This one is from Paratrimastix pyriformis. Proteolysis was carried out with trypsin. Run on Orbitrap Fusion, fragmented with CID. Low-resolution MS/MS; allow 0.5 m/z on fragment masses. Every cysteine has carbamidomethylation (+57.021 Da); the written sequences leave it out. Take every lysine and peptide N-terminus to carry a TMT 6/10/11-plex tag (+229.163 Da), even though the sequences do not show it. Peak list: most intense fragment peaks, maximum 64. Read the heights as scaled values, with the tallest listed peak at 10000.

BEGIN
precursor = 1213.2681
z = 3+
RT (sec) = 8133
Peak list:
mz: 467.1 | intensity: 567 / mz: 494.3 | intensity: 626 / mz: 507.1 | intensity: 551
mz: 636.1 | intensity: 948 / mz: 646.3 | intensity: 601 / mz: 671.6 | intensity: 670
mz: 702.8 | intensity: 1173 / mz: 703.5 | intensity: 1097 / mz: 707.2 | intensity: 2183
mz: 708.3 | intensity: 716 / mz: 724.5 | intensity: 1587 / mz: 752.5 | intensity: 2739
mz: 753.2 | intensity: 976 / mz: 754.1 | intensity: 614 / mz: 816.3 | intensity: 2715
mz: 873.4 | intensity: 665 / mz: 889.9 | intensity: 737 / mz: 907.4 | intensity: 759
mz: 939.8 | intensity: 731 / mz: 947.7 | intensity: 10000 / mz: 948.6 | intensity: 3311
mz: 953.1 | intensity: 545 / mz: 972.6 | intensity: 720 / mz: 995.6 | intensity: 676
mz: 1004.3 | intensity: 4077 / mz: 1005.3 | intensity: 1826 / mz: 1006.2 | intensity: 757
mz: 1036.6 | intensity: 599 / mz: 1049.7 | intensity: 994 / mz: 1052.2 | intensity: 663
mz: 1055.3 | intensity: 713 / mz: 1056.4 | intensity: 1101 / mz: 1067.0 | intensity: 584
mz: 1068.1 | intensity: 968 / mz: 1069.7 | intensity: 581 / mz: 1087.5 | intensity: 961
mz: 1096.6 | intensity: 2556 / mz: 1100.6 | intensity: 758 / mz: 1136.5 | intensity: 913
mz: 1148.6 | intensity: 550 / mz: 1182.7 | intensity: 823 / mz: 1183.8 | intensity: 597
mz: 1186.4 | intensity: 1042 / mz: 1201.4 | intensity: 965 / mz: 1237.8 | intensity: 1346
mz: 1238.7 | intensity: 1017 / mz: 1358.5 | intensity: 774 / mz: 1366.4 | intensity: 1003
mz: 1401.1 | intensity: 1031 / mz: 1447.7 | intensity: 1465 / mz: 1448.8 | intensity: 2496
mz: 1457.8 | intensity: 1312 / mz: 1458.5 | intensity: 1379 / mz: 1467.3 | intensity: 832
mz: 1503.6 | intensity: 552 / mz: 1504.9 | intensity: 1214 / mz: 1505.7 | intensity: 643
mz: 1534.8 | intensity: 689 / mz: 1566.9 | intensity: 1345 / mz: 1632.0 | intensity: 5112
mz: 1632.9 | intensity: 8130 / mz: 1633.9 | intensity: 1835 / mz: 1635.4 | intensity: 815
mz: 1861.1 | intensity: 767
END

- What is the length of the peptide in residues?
  It contains 30 residues.

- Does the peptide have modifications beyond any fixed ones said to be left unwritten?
  Yes. Modification(s): oxidation on M4.

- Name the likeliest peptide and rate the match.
  VHLM[Oxidation]NTDYANVFQDLPSPLTTQSIAEACTR
How sure: high, 99%

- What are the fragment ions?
  y4 at 507.1, y5 at 636.1, b10²⁺ at 702.8, y6 at 707.2, y6 13C at 708.3, y13²⁺ at 724.5, b11²⁺ at 752.5, y15²⁺ at 816.3, b13²⁺ at 889.9, y8 at 907.4, b14²⁺ at 947.7, b15²⁺ at 1004.3, b7 at 1056.4, y19²⁺ at 1068.1, b17-H2O²⁺ or b17-NH3²⁺ at 1087.5, y10 at 1136.5, b19²⁺ or y22-H2O²⁺ at 1201.4, y11 at 1237.8, y11 13C at 1238.7, b22²⁺ at 1366.4, b23-H2O²⁺ or b23-NH3²⁺ at 1401.1, y13 at 1447.7, y14 at 1534.8, y15 at 1632.0, b12-H2O at 1632.9, b12-H2O 13C at 1633.9

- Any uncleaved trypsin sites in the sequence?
  There are none.

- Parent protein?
  V-type proton ATPase subunit (PAPYR_3653, A0ABQ8UM46), residues 42 to 71.